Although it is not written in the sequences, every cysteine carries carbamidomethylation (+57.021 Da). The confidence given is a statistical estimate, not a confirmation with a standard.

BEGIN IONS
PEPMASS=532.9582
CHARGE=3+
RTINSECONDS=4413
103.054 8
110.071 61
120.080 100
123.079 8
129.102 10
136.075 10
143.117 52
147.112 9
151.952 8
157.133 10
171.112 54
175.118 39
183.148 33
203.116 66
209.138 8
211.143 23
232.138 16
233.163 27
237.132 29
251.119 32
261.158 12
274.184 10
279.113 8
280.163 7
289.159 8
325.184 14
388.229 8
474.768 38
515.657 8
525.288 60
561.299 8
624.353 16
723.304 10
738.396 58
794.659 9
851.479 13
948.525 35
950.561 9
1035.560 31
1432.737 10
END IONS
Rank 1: VAIFMSPLNVHVNR
How sure: very strong, 99%
Elemental formula: C72H117N21O18S
Cleavages seen: 10 of 13
Source protein: Phosphatidylserine decarboxylase proenzyme (psd, Q9ZBK6)
Position in protein: 97-110
Species: Streptomyces coelicolor
Neutral mass: 1595.853 Da
Order not shown by the fragments: V1-A2, I3-M5
Peak assignments: 175.118 [y1] | 289.159 [y2] | 388.229 [y3] | 525.288 [y4] | 624.353 [y5] | 738.396 [y6] | 851.479 [y7] | 948.525 [y8] | 474.768 [y8++] | 1035.560 [y9] | 171.112 [b2] | 143.117 [a2] | 183.148 [internal PL-CO] | 209.138 [internal VH-CO] | 211.143 [internal PL] | 233.163 [internal IF-CO] | 237.132 [internal VH] | 251.119 [internal FM-CO] | 261.158 [internal IF] | 279.113 [internal FM] | 325.184 [internal PLN] | 110.071 [immonium H] | 120.080 [immonium F]

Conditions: The sample comes from Streptomyces coelicolor A3(2). Experimental condition: strain: A3(2); material: 70S ribosome fraction; genotype: wblC deletion mutant; treatment: tetracycline; dose: 0.25 µg/ml; time: 2 h. Digestion was done with trypsin. Measured on Q Exactive (HCD).